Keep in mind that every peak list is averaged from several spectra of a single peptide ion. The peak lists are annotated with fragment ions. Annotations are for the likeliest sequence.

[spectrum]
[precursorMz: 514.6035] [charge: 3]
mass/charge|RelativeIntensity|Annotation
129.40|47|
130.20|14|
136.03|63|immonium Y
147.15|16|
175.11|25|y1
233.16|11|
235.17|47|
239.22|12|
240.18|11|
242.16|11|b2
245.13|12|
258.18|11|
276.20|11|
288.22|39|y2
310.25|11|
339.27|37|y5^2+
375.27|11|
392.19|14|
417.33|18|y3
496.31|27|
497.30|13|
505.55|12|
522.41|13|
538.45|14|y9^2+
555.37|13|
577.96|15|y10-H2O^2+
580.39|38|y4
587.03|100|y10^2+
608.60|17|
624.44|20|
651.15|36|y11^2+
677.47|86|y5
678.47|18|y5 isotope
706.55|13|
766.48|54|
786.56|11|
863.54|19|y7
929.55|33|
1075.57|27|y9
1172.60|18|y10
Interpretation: LQKPPDGEPYEIR [almost certain]
Chemical formula: C69H108N18O22; Monoisotopic mass: 1540.7886 Da; Cleavages seen: 9 of 12; Stretches of unproven order: L1-Q2, P5-D6, G7-E8

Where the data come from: The sample material stems from Zea mays. Dissociation method: HCD. Fragments were measured at unit resolution, so match them within 0.5 m/z.